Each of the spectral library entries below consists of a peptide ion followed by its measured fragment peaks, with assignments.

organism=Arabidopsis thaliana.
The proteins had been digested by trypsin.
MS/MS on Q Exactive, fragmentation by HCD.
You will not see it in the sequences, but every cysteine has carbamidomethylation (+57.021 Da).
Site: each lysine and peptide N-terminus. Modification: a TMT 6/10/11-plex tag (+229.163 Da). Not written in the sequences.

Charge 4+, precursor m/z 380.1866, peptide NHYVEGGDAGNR
110.071 | 25 Imm-H
112.086 | 3 Imm-R-NH3
141.066 | 6
158.092 | 9 y1-NH3
159.076 | 5
166.059 | 5
172.070 | 4 int GN
173.457 | 5
175.119 | 31 y1
198.085 | 4
207.088 | 7
212.101 | 4
213.086 | 6
217.070 | 4
218.054 | 4
224.114 | 8
230.170 | 7 cleaved tag
235.082 | 35
238.080 | 4
248.178 | 4
251.652 | 7
252.109 | 43
255.108 | 11
265.649 | 9
270.639 | 3
272.135 | 14 y2-NH3
279.646 | 4
289.161 | 19 y2
293.152 | 5
295.101 | 3
300.160 | 3
305.153 | 8
305.646 | 6
306.181 | 6
311.145 | 8
312.127 | 7
313.665 | 8 b3-H2O++
314.158 | 21 b3-NH3++
315.182 | 4
322.167 | 3
322.671 | 46 b3++
328.670 | 5
329.151 | 9
341.180 | 4
346.182 | 74 y3
358.206 | 3
363.689 | 4 b4-NH3++
365.238 | 100
372.204 | 12 b4++
417.219 | 26 y4
436.726 | 5 b5++
456.725 | 3 b6-NH3++
464.307 | 9
465.234 | 3 b6++
485.235 | 4 b7-NH3++
492.298 | 8
493.747 | 4 b7++
494.240 | 4
532.242 | 5 y5
551.257 | 3 b8++
621.344 | 7
678.364 | 3
850.421 | 9
851.411 | 4
Match probability: 0.99

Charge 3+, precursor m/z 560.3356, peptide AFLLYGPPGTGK
120.081 | 4 Imm-F
136.075 | 37 Imm-Y
155.081 | 16 int GP
159.090 | 3
173.451 | 4
230.170 | 19 cleaved tag
252.133 | 4 int GPP
273.211 | 3 a1
301.207 | 8 b1
335.707 | 8 y5-H2O++
344.712 | 17 y5++
376.274 | 16 y1
384.232 | 5 y6-H2O++
393.238 | 42 y6++
411.244 | 7 y10+++
420.280 | 3 a2
432.242 | 2
433.297 | 22 y2
444.302 | 3
448.274 | 22 b2
460.737 | 2
461.242 | 7
489.359 | 4
513.327 | 2
523.342 | 2
533.369 | 7
534.347 | 16 y3
535.342 | 3
539.302 | 3
546.614 | 3
555.277 | 6
557.387 | 6
573.356 | 5 y4-H2O
591.366 | 30 y4
596.323 | 11
646.449 | 6 a4
656.450 | 4
670.407 | 12 y5-H2O
673.445 | 3
674.443 | 84 b4
687.419 | 4
688.417 | 100 y5
709.410 | 2
716.399 | 3
725.474 | 5
743.484 | 5
755.445 | 2
756.453 | 2
757.452 | 3
760.399 | 3
761.897 | 3
766.427 | 2
767.427 | 3
785.467 | 8 y6
796.516 | 3
809.510 | 6 a5
814.524 | 3
829.423 | 2
837.506 | 24 b5
842.493 | 6 y7
863.484 | 2
893.517 | 2
894.526 | 56 b6
969.595 | 2
Match probability: 0.99

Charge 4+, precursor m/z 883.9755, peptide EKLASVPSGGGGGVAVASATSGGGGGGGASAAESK
173.449 | 10
173.468 | 4
230.169 | 5 cleaved tag
376.272 | 9 y1
463.308 | 9 y2
494.316 | 4 b5++
519.298 | 6
529.850 | 4
543.849 | 17 b6++
552.656 | 5
569.262 | 3
576.001 | 5
592.348 | 12 y3
609.358 | 3
617.324 | 10
617.826 | 10 y13++
632.698 | 4
663.388 | 15 y4
692.918 | 3 b10++
721.420 | 5 b11++
734.420 | 12 y5
749.934 | 5 b12++
756.443 | 4
778.446 | 36 b13++
810.408 | 3 y18-H2O++
810.941 | 4
813.983 | 6
814.479 | 7
821.459 | 17 y6
824.456 | 4
827.479 | 5
827.979 | 22 b14++
828.482 | 28 b14++ 13C
832.467 | 31
832.966 | 100
852.416 | 3
862.826 | 5
863.498 | 51 b15++
892.493 | 6 y7
909.485 | 4
913.036 | 14 b16++
913.527 | 17
948.549 | 12 b17++
949.527 | 10 y8
983.068 | 4 b18-H2O++
983.560 | 5 b18-NH3++
992.070 | 6 b18++
992.556 | 5
1006.539 | 5 y9
1063.550 | 6 y10
1086.689 | 12 b6
1087.674 | 4
1120.576 | 8 y11
1177.581 | 4 y12
1178.604 | 4
1179.625 | 3
1234.623 | 4 y13
1235.603 | 3
1289.635 | 4
1291.638 | 7 y14
1378.660 | 4 y15
1417.818 | 8
1507.793 | 3
1928.503 | 3
Match probability: 0.98